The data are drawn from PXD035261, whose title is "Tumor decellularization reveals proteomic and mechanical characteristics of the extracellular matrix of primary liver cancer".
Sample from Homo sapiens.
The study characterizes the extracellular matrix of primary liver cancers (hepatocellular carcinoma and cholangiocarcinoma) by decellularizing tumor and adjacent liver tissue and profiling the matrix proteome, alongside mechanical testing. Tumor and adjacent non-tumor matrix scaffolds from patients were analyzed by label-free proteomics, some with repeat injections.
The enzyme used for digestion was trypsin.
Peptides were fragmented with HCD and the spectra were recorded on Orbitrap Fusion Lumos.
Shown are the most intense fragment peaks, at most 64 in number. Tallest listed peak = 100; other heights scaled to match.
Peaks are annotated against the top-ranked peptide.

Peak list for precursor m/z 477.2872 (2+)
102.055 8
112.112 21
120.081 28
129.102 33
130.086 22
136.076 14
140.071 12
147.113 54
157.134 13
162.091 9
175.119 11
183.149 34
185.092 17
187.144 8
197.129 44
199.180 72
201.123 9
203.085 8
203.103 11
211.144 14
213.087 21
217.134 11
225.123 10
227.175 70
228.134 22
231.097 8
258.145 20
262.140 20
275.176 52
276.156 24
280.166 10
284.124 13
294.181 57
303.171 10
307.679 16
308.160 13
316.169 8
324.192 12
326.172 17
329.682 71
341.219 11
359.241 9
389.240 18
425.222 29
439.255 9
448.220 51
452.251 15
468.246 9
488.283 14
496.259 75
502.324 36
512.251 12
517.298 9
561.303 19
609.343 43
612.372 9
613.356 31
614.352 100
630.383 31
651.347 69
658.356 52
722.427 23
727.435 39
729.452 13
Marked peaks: E immonium = 102.055; y1-H2O = 129.102; y1-NH3 = 130.086; y1 = 147.113; a2 = 197.129; b2 = 225.123; y2-H2O = 258.145; y2 = 276.156; b3 = 324.192; internal IVQ = 341.219; y3 = 389.240; b4 = 452.251; y4 = 502.324; y5-H2O = 612.372; y5-NH3 = 613.356; y5 = 630.383; y6 = 729.452
Ranking:
1) [-17.0265]-QIVQLIEK	99%
Calculated monoisotopic mass: 952.5593 Da; Mass error: +0.5 ppm; Intensity explained: 24%; Bond coverage: 6 of 7; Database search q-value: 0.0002; Protein match: Mast/stem cell growth factor receptor Kit (KIT, P10721); Species: Homo sapiens
Apparently also in the isolation window: ETLLAMFK, charge 2, m/z 476.76; its peaks: b2 = 231.097; y2 = 294.181; y3 = 425.222; y4 = 496.259; y5 = 609.343; y6 = 722.427